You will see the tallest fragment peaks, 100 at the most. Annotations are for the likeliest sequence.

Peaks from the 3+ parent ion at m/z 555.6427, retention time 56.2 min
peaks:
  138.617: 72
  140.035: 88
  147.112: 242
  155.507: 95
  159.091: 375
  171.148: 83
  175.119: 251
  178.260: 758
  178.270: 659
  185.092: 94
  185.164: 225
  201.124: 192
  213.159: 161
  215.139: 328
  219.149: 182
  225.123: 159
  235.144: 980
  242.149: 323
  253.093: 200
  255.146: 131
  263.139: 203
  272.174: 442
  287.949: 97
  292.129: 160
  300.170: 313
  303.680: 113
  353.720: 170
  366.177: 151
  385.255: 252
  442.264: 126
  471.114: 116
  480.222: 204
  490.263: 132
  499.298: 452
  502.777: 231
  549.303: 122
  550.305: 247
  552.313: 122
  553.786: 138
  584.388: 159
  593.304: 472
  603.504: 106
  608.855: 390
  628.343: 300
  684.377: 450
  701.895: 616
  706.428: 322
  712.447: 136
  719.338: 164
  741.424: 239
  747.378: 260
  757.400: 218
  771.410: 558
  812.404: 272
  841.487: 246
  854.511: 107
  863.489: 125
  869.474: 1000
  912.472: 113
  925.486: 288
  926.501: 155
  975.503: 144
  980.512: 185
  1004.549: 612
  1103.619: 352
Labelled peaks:
- y1, 147.112
- y5, 584.388
- y6, 712.447
- y7, 841.487
- y8, 1004.549
- y8++, 502.777
- y9, 1103.619
- y9++, 552.313
- y10++, 608.855
- y11++, 701.895
- b2, 263.139
- a2, 235.144
- imm W, 159.091
Proposed peptide: YVWLVYEQARPLK 0.99
Mods: none
Precursor error: -1.4 ppm
Source protein: Phosphatidylethanolamine-binding protein 1 (PEBP1, A0A2I3M4D9)
Precursor neutral mass: 1663.906 Da
Order taken from the database: Y1-V2, A9-L12
Further peaks fit a co-eluting peptide: DHINLPGFSGQNPLR [z=3] - y1 175.119, b2 253.093, b3 366.177, y3 385.255, b4 480.222, y4 499.298, b5 593.304, y6 684.377, b7 747.378, y7 771.410, y9 975.503

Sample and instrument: For digestion, trypsin was used. The instrument was Orbitrap Fusion Lumos, and the fragmentation method was HCD.